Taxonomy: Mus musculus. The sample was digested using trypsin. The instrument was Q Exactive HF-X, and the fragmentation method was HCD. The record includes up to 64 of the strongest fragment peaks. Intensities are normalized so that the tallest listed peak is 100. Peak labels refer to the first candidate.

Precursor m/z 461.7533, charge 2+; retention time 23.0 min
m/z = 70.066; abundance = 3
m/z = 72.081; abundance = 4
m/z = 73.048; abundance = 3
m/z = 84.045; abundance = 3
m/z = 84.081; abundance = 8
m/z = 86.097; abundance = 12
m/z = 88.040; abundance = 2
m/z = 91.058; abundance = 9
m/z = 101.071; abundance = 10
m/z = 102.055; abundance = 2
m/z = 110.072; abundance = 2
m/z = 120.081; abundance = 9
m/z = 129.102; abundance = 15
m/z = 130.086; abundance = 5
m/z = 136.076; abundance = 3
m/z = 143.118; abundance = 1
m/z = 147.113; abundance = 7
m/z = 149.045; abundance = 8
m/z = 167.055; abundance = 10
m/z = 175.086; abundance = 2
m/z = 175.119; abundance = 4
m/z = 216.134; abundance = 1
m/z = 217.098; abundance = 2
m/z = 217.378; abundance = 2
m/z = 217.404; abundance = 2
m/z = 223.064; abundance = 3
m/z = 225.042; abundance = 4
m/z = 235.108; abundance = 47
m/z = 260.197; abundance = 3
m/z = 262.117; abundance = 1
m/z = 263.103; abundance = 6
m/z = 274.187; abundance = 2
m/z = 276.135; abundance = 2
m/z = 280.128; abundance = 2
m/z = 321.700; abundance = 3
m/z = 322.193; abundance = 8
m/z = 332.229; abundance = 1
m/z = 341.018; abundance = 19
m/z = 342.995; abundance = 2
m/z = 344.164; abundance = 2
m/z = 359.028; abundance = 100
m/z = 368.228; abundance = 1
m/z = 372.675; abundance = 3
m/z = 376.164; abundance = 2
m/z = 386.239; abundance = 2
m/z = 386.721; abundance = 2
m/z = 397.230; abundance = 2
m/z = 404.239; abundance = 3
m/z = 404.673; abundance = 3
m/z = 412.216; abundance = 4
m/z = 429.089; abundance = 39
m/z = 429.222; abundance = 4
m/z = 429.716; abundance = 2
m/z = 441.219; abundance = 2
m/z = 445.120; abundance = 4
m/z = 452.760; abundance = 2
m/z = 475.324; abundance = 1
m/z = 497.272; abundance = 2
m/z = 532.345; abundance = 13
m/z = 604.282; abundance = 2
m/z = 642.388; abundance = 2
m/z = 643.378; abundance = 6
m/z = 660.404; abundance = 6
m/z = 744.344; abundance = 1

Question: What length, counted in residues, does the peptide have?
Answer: Number of residues: 8.

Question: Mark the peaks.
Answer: y1 +K = 147.113 | y2 +L = 260.197 | y4 +SK = 475.324 | y5 +G = 532.345 | y6 +Q = 660.404 | y7++ +F = 404.239 | b2 +DF = 263.103 | y1-H2O = 129.102 | y1-NH3 = 130.086 | y6-H2O = 642.388 | y6-NH3 = 643.378 | y6-H2O++ = 321.700 | y6-NH3++ = 322.193 | a1 = 88.040 | a2 = 235.108 | internal GSKL = 386.239 | immonium Q-NH3 = 84.045 | immonium K-NH3 = 84.081 | immonium L/I = 86.097 | immonium Q = 101.071 | immonium F = 120.081

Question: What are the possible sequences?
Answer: DFQGSKLK
Reliability: firm

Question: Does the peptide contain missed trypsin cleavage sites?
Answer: 1 found, after K6.

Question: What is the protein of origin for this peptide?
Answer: RNA-binding protein EWS (Ewsr1, Q61545), residues 433 to 440.